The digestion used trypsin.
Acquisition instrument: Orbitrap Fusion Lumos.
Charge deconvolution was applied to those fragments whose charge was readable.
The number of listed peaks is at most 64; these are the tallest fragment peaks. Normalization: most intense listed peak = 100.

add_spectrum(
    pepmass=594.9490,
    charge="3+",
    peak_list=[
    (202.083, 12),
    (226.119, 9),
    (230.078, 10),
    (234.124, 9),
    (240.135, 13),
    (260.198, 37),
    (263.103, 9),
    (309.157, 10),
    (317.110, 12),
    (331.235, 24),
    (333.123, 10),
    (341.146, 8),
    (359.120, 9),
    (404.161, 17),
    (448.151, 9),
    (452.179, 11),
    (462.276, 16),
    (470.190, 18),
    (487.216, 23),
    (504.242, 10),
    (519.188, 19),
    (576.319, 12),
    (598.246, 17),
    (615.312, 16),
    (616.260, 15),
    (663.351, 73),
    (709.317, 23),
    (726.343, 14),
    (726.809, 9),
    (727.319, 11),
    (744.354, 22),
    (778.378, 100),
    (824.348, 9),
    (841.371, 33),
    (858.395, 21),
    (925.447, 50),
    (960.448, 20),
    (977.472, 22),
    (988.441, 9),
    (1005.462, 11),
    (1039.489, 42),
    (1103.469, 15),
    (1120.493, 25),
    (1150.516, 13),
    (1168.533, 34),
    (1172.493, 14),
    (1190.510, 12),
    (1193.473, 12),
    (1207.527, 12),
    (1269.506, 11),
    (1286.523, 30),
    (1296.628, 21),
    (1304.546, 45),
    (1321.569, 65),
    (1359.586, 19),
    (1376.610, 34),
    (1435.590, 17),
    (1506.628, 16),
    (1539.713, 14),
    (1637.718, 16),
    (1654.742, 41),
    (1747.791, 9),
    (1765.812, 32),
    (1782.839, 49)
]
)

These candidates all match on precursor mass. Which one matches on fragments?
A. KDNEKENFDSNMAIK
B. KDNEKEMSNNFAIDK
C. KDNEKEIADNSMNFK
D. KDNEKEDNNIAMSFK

The peptide is KDNEKENFDSNMAIK (A). Compare the matched b and y ions: 21 for A, 9 for B, 8 for C and 8 for D.

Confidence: 99%
Assignments: 260.20 = y2 | 331.24 = y3 | 462.28 = y4 | 576.32 = y5 | 663.35 = y6 | 778.38 = y7 | 925.45 = y8 | 1039.49 = y9 | 1168.53 = y10 | 1296.63 = y11 | 1539.71 = y13 | 1654.74 = y14 | 487.22 = b4 | 615.31 = b5 | 744.35 = b6 | 858.40 = b7 | 1005.46 = b8 | 1120.49 = b9 | 1207.53 = b10 | 1321.57 = b11 | 726.81 = b12^2 | 1150.52 = y10-H2O | 1637.72 = y14-NH3 | 226.12 = b2-H2O | 341.15 = b3-NH3 | 470.19 = b4-NH3 | 726.34 = b6-H2O | 841.37 = b7-NH3 | 988.44 = b8-NH3 | 1103.47 = b9-NH3 | 1304.55 = b11-NH3 | 1435.59 = b12-NH3 | 1506.63 = b13-NH3 | 977.47 = a8 | 1782.84 = parent | 202.08 = SN internal | 230.08 = DN internal | 263.10 = FD internal | 317.11 = DSN internal | 333.12 = SNM internal | 359.12 = DNE internal | 404.16 = SNMA internal | 448.15 = DSNM internal